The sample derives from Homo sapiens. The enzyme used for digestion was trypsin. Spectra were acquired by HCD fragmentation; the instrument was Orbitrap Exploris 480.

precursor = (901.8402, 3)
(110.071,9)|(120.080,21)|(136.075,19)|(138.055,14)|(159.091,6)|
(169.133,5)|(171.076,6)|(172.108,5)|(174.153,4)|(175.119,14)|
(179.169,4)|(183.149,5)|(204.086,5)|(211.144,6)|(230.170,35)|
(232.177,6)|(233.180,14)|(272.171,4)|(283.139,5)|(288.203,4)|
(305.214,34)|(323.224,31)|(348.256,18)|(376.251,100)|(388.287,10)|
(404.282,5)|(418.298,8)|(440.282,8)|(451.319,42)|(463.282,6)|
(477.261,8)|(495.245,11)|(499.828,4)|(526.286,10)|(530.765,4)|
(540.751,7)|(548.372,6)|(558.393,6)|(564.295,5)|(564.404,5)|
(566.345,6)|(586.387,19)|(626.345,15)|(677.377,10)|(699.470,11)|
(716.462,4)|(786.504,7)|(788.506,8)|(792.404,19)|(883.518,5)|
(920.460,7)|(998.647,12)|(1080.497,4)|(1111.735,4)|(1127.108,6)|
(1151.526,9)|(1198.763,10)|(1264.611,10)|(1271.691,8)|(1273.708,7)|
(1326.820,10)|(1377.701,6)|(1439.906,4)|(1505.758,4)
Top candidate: (+304.21)-GDSIDQC(+57.02)ALIQSIK(+304.21)DK(+304.21) (almost certain)
Chemical formula: C98[13C]21H202N24[15N]6O37S; Calculated monoisotopic mass: 2702.5095 Da; Precursor error: -3.9 ppm; Matched intensity: 30%; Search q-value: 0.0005; Organism: Homo sapiens
Explained peaks: 305.214 intact tag, 451.319 y1, 477.261 b2, 499.828 y3^2, 564.295 b3, 566.345 y2, 677.377 b4, 792.404 b5, 883.518 y10-H2O^2, 920.460 b6, 998.647 y3, 1080.497 b7, 1111.735 y4, 1127.108 b15^2, 1151.526 b8, 1198.763 y5, 1264.611 b9, 1326.820 y6, 1377.701 b10, 1439.906 y7, 1505.758 b11